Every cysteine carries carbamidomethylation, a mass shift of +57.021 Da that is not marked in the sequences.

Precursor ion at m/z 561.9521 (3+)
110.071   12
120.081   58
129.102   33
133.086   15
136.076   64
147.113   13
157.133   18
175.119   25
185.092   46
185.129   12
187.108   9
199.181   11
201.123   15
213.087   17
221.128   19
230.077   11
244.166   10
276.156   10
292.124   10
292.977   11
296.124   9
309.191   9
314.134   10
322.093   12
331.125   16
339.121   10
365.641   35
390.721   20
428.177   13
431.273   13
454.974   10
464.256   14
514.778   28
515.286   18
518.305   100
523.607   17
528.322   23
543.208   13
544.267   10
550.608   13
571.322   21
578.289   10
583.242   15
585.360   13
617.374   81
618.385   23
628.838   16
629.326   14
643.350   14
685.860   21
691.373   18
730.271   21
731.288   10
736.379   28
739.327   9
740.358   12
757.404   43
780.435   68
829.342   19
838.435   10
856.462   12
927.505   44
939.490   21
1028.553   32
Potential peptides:
1. DPTNDLTFYVSQKR [high, 99%]
PTMs: none
Molecular formula: C74H114N20O25
Monoisotopic mass: 1682.8264 Da
Error: +4.8 ppm
Protein: ATPase family AAA domain-containing protein 5 (ATAD5, Q96QE3)
Location: 1740-1753
Taxon: Homo sapiens
Order taken from the database: Q12-K13
Peak assignments: 120.081 [immonium F]; 136.076 [immonium Y]; 175.119 [y1+]; 185.092 [a2+]; 187.108 [int VS]; 213.087 [b2+]; 230.077 [int ND]; 296.124 [b3-H2O+]; 309.191 [y5++]; 314.134 [b3+]; 331.125 [int TND]; 390.721 [y6++]; 428.177 [b4+]; 431.273 [y3+]; 464.256 [y7++]; 514.778 [y8++]; 518.305 [y4+]; 523.607 [y13+++]; 543.208 [b5+]; 571.322 [y9++]; 617.374 [y5+]; 628.838 [y10++]; 685.860 [y11++]; 736.379 [y12++]; 739.327 [b7-H2O+]; 780.435 [y6+]; 927.505 [y7+]; 1028.553 [y8+]

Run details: In terms of species, the sample is from Homo sapiens. Proteins were digested with trypsin. Tandem mass spectra were obtained by HCD.